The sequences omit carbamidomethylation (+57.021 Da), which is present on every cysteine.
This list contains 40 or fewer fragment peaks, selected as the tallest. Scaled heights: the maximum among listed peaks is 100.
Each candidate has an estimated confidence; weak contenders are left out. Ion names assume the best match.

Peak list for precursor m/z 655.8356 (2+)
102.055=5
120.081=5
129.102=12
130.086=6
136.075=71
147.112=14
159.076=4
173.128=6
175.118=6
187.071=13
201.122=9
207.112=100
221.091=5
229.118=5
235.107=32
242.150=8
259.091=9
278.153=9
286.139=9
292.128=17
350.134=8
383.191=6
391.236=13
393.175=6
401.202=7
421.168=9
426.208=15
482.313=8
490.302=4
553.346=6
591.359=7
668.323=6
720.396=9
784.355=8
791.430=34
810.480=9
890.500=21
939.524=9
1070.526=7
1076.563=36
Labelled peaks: {"y1": 147.112, "y2": 278.153, "y3": 391.236, "y4": 490.302, "y6": 720.396, "y7": 791.430, "y8": 890.500, "y10": 1076.563, "b2": 235.107, "b3": 292.128, "b4": 421.168, "y1-H2O": 129.102, "y1-NH3": 130.086, "a2": 207.112, "a4": 393.175, "GE-CO internal": 159.076, "TV-CO internal": 173.128, "GE internal": 187.071, "TV internal": 201.122, "YG internal": 221.091, "EV internal": 229.118, "GEV internal": 286.139, "YGE internal": 350.134, "VAET internal": 401.202, "imm E": 102.055, "imm Y": 136.075}
Matches:
* AYGEVAETVIMK: 0.99
Precursor error: -1.6 ppm
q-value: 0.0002
From protein: RRM domain-containing protein (AXG93_3617s1200, A0A176WDB5)
Residues: 28-39
Stretches of unproven order: A1-Y2, E7-T8

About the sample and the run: The sample is from Marchantia polymorpha. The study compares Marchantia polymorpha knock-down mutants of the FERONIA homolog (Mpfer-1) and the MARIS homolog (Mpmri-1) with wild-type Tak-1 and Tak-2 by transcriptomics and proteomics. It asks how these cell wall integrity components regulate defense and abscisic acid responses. Digestion: trypsin. Instrument used: Q Exactive Plus. Fragmentation used: HCD.